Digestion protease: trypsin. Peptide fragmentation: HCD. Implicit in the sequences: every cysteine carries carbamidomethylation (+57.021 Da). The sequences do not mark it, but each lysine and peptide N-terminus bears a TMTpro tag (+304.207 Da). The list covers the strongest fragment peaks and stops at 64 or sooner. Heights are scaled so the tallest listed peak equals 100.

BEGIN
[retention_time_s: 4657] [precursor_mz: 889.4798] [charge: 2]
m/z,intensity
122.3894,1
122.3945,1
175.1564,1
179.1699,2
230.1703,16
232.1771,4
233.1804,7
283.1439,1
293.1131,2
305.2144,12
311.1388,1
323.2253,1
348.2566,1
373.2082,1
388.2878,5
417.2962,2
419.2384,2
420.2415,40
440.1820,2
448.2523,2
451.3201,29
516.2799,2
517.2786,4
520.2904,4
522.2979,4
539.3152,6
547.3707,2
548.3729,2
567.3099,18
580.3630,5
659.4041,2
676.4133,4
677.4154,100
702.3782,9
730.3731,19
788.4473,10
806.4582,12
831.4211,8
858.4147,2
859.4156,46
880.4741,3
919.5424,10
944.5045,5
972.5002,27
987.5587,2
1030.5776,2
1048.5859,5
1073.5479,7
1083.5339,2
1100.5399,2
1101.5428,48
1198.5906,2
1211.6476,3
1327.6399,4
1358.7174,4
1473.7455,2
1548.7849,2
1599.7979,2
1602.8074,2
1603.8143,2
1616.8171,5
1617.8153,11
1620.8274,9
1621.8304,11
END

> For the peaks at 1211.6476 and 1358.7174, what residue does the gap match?
Between the peaks lies a gap of 147.0698, matching phenylalanine (F), for which the residue mass is 147.0684.

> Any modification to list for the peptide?
No, nothing to report.

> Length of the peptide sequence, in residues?
The peptide is 9 residues long.

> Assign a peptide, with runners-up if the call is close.
DFYELEPEK (confidence 99%)

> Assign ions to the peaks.
283.1439 = int FY-CO; 293.1131 = int YE; 305.2144 = cleaved tag; 311.1388 = int FY; 420.2415 = b1; 440.1820 = int FYE; 451.3201 = y1; 516.2799 = y6-NH3++; 539.3152 = a2; 567.3099 = b2; 580.3630 = y2; 659.4041 = y3-H2O; 677.4154 = y3; 702.3782 = a3; 730.3731 = b3; 788.4473 = y4-H2O; 806.4582 = y4; 831.4211 = a4; 859.4156 = b4; 880.4741 = p-H2O++; 919.5424 = y5; 944.5045 = a5; 972.5002 = b5; 1030.5776 = y6-H2O; 1048.5859 = y6; 1073.5479 = a6; 1083.5339 = b6-H2O; 1101.5428 = b6; 1198.5906 = b7; 1211.6476 = y7; 1327.6399 = b8; 1358.7174 = y8

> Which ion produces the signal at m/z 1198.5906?
The signal at m/z 1198.5906 is annotated b7: the first 7 residues (DFYELEP), charge 1+.

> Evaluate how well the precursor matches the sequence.
m/z calculated: 889.4788. Resulting error: +1.1 ppm.